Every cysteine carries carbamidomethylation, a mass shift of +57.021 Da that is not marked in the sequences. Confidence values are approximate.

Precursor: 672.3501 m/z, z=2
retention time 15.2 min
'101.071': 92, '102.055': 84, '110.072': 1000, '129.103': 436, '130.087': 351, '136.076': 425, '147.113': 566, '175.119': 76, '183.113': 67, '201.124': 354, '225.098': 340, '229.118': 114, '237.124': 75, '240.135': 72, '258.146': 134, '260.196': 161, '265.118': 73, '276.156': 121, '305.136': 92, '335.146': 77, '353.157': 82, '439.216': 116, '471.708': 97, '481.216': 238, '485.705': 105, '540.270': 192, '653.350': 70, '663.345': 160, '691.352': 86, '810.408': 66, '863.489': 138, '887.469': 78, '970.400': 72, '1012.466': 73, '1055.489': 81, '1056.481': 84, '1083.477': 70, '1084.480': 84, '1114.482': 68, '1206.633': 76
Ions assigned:
147.113,y1
276.156,y2
439.216,y3
540.270,y4
653.350,y5
863.489,y7
1206.633,y10
225.098,b2
353.157,b3
481.216,b4
691.352,b6
129.103,y1-H2O
130.087,y1-NH3
258.146,y2-H2O
335.146,b3-H2O
887.469,b8-H2O
663.345,precursor-H2O^2+
237.124,internal TY-CO
265.118,internal TY
101.071,imm(Q)
102.055,imm(E)
110.072,imm(H)
136.076,imm(Y)
Best candidate: HSQQPLITYEK 99%
Modified residues: none
Chemical formula: C60H94N16O19
Explained intensity: 74%
Backbone bonds with an ion: 9 of 10
Protein match: Ferric-chelate reductase 1 (FRRS1, Q8K385)
Protein's organism: Mus musculus

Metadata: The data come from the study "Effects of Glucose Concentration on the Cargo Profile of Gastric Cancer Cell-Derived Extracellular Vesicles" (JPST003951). Sample species: Mus musculus. Recorded for this sample: strain: GAN-KP gastric cancer cells; material: extracellular vesicles from conditioned medium. Enzymatic digestion was performed using trypsin. Instrument used: Q Exactive.